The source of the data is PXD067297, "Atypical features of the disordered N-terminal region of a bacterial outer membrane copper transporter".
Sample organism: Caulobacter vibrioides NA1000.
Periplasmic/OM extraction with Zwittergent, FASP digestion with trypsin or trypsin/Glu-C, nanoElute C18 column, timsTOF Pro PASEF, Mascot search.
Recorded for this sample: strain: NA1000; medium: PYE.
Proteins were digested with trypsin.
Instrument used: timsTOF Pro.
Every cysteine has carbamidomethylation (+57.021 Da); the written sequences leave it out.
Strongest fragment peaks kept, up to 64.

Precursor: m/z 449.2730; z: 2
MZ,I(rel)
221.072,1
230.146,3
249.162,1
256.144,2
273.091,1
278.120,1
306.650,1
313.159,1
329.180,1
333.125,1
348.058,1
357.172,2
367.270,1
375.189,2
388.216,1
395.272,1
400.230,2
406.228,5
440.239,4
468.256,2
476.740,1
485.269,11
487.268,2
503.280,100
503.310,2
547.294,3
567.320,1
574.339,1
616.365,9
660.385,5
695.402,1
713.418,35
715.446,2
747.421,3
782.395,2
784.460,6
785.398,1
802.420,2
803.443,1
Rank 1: IAPIPGTTK
Estimated confidence: 99%
Formula: C41H72N10O12
Calculated mass: 896.5331 Da
Precursor error: -1.9 ppm
Explained intensity: 76%
Protein match: Aldo/keto reductase family protein (CCNA_03097, A0A0H3CCD3)
Position in protein: 278-286
Organism: Caulobacter vibrioides
Observed mass: 896.531 Da
Order not shown by the fragments: G6-K9
Marked peaks:
| m/z | ion |
|---|---|
| 406.228 | y4+ |
| 503.280 | y5+ |
| 616.365 | y6+ |
| 713.418 | y7+ |
| 784.460 | y8+ |
| 230.146 | y2-H2O+ |
| 388.216 | y4-H2O+ |
| 485.269 | y5-H2O+ |
| 695.402 | y7-H2O+ |